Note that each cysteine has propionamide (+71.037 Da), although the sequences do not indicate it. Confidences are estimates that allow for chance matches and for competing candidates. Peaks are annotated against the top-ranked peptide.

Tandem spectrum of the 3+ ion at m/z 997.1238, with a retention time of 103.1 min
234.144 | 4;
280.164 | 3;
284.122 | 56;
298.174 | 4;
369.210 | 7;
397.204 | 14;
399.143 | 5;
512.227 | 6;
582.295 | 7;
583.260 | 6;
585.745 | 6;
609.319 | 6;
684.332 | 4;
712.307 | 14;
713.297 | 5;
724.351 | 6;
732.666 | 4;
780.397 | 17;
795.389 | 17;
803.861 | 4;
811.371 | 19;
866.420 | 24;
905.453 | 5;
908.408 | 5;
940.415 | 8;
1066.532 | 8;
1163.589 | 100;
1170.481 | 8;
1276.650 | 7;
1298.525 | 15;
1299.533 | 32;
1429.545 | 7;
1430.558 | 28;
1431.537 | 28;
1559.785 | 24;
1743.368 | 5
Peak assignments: 234.144 (y2) | 280.164 (internal LPS-H2O) | 284.122 (internal PAD) | 298.174 (internal LPS) | 369.210 (internal PSLA) | 397.204 (internal PADL) | 399.143 (b3) | 512.227 (b4) | 582.295 (y11++) | 583.260 (b5) | 609.319 (y5) | 712.307 (b6) | 724.351 (y6) | 780.397 (y15++) | 795.389 (y7) | 811.371 (b7) | 866.420 (y8) | 940.415 (b8) | 1066.532 (y10) | 1163.589 (y11) | 1298.525 (b11) | 1299.533 (b11 M+1) | 1559.785 (y15)
Match: SHCIAEVENDEMPADLPSLAADFVESK as its M+1 isotope, highly likely, 85% or SHCIAEVEN(deam)DEMPADLPSLAADFVESK, less likely, 5%
A deamidated peptide is hard to tell from a heavier isotope of the unmodified one.
Formula: C127H198N32O47S2 | Protein: Albumin (ALB, P02768) | Location: 311-337 | Neutral mass: 2988.350 Da (M+1 peak) | Order not fixed by the main ion series: S1-C3, N9-E11, P13-L16, S18-L19, F23-E25, S26-K27

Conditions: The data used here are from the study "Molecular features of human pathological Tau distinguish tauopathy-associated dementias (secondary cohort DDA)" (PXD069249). This one is from Homo sapiens. Experimental condition: material: brain tissue, Brodmann area 39; extract: sarkosyl-insoluble fraction; clinical group: Pick's disease. Enzyme: trypsin. Tandem mass spectra were obtained on Q Exactive HF by means of HCD fragmentation.